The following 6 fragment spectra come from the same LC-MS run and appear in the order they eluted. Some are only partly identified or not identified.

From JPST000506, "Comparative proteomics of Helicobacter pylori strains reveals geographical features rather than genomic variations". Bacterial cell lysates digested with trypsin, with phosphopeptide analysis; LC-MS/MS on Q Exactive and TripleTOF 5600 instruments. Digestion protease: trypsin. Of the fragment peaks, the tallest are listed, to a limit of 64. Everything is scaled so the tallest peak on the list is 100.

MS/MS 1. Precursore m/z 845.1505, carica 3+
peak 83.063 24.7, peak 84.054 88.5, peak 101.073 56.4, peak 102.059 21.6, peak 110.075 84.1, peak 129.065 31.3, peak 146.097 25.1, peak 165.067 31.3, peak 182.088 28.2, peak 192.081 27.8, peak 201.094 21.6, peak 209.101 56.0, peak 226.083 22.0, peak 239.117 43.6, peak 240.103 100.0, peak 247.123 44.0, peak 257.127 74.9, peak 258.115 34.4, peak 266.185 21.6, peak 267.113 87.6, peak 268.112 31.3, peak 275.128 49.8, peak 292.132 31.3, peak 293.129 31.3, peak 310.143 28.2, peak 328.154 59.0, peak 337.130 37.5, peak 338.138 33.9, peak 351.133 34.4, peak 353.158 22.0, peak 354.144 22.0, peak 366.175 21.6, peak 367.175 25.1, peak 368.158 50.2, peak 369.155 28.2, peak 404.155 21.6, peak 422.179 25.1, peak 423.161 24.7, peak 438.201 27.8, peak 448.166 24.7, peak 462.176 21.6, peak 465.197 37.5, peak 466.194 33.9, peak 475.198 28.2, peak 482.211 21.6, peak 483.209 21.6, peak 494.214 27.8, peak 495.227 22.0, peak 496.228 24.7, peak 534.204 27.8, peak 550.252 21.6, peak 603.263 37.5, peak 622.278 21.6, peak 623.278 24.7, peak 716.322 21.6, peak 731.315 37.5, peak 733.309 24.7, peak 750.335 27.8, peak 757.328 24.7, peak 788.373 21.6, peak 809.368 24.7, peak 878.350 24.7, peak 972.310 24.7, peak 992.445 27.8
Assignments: no assignments
Best match: no peptide assigned

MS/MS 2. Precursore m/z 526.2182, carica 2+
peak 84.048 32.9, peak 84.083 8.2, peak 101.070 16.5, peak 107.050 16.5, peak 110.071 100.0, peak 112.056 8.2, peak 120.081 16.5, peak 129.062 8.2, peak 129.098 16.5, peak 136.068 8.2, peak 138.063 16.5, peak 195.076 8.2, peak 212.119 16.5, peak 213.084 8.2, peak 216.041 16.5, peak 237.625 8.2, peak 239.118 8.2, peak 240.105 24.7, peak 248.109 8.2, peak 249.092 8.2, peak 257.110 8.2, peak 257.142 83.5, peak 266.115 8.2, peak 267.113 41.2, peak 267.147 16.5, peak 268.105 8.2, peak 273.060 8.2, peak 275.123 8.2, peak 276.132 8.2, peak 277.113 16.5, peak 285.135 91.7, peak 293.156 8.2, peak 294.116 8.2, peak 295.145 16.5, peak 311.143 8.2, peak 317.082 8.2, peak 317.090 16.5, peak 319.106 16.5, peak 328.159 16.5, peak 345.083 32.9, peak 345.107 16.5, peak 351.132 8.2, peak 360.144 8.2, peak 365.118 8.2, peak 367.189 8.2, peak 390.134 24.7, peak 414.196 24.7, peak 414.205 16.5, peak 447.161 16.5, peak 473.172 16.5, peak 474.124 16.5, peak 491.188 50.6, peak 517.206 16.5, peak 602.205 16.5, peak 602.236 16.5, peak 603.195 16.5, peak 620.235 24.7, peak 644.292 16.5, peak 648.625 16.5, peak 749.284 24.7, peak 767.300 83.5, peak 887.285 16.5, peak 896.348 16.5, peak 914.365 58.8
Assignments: y3 +TY[Phospho]K 491.188; y4 +E 620.235; y5 +F 767.300; y6 +F 914.365; b2 +HF 285.135; y3-H2O 473.172; y4-NH3 603.195; y5-H2O 749.284; y6-H2O 896.348; b3-H2O 414.196; b5-H2O 644.292; a2 257.142; precursor-H2O²⁺ 517.206; FF-CO internal 267.147; FF internal 295.145; TY[Phospho]-CO internal 317.090; TY[Phospho] internal 345.083; ETY[Phospho] internal 474.124; imm H 110.071; imm F 120.081; imm Y(ph) 216.041
Best match: HFFETY[Phospho]K
How sure: 0.55
Close rivals: something else (0.45)

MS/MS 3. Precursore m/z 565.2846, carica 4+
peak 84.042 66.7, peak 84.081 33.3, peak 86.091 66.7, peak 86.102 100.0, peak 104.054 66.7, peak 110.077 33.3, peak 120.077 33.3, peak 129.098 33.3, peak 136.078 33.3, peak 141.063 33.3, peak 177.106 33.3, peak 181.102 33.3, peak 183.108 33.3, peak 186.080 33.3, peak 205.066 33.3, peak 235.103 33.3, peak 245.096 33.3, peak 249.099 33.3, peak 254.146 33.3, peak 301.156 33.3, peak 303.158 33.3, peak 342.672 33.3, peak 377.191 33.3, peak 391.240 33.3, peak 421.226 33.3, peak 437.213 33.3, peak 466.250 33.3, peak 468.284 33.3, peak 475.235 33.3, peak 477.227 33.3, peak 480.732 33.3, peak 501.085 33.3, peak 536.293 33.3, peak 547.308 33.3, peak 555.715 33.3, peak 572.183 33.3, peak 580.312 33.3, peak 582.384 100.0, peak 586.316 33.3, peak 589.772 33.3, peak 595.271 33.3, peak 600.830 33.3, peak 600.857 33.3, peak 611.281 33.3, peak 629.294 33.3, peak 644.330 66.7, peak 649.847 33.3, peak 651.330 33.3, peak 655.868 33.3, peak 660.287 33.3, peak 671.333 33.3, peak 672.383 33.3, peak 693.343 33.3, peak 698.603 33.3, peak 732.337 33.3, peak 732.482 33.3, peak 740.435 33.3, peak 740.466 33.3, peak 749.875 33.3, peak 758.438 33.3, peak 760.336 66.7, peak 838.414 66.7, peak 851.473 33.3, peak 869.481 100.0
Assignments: y7 838.414; y12²⁺ 693.343; y13²⁺ +L 749.875; b4 466.250; b5 +Y 629.294; b6 +M 760.336; b7²⁺ +L 437.213; b8²⁺ +S 480.732; b10²⁺ +AF 589.772; y5-H3PO4 582.384; y7-H3PO4 740.435; y8-H3PO4 869.481; y8-H2O²⁺ 475.235; y11-H3PO4²⁺ 600.830; b3-H2O 377.191; b5-H2O 611.281; FIES internal 477.227; imm K-NH3 84.081; imm M 104.054; imm Y 136.078
Best match: KEHAYMLSAFIESAPRT[Phospho]VK
How sure: 0.65
Close rivals: KEHAYMLSAFIES[Phospho]APRTVK (0.20)

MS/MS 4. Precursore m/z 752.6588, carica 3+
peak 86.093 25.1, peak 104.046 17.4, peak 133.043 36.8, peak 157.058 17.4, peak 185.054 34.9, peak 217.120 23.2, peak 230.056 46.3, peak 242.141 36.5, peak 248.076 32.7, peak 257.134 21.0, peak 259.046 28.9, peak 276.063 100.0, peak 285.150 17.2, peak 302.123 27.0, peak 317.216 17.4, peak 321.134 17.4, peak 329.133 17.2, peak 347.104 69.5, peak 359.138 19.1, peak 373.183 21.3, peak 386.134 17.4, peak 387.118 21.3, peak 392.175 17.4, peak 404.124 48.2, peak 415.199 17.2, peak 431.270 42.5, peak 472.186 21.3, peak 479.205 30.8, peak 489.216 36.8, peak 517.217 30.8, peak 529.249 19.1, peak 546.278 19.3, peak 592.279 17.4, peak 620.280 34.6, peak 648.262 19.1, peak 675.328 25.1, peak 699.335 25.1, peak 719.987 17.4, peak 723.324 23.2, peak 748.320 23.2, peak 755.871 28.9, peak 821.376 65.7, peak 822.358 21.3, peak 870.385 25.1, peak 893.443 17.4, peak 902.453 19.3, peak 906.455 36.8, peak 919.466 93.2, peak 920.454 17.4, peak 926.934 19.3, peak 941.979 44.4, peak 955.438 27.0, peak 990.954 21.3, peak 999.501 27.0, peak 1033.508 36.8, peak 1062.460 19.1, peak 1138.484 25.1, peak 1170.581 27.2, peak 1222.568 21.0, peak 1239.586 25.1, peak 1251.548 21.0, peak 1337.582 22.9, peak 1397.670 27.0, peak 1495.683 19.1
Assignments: y3 +GIK 317.216; y4 +N 431.270; y5 +D 546.278; y6 +E 675.328; y8 +PF 919.466; y9 +N 1033.508; y10 +H 1170.581; y11 +S[Phospho] 1337.582; y13²⁺ +SA 748.320; y15²⁺ +MI 870.385; y16²⁺ +I 926.934; y17²⁺ +G 955.438; y18²⁺ +A 990.954; b2 +C[Carbamidomethyl]D 276.063; b3 +A 347.104; b4 +G 404.124; b5 +I 517.217; b6 +M 648.262; y11-H3PO4 1239.586; y11-H3PO4²⁺ 620.280; y13-H3PO4 1397.670; y13-H3PO4²⁺ 699.335; y14-H3PO4²⁺ 755.871; y15-H3PO4²⁺ 821.376; y17-H3PO4²⁺ 906.455; y18-H3PO4²⁺ 941.979; a1 133.043; a2 248.076; a5 489.216; precursor-H3PO4³⁺ 719.987
Best match: C[Carbamidomethyl]DAGIMISAS[Phospho]HNPFEDNGIK
How sure: 0.55
Close rivals: C[Carbamidomethyl]DAGIMIS[Phospho]ASHNPFEDNGIK (0.45)

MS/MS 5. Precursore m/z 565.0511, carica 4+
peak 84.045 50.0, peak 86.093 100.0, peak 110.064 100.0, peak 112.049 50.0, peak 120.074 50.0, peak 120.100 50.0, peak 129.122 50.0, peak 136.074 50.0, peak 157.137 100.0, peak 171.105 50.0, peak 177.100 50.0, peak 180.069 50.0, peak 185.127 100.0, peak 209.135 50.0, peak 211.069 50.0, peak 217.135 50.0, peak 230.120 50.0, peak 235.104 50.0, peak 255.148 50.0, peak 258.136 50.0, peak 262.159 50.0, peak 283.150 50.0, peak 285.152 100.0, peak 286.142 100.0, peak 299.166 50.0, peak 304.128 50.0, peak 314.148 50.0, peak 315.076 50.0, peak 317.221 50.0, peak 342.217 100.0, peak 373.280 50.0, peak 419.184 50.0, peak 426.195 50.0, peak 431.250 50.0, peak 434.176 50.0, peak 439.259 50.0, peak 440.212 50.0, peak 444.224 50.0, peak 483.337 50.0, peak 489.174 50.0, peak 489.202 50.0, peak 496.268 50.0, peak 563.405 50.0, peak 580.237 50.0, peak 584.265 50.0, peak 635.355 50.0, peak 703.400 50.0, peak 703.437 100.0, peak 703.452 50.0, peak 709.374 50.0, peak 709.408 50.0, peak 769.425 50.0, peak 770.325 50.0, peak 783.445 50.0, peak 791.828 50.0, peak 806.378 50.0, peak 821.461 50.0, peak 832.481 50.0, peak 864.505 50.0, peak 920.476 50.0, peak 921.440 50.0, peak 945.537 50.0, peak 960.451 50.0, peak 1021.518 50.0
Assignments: no assignments
Best match: unknown

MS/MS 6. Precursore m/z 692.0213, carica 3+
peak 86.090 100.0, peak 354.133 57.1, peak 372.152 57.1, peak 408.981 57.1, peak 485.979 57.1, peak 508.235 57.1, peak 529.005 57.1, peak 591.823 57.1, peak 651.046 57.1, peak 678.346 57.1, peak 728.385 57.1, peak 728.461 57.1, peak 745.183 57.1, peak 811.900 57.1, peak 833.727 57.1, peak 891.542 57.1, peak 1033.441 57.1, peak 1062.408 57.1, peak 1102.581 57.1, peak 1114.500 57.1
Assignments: no assignments
Best match: no confident match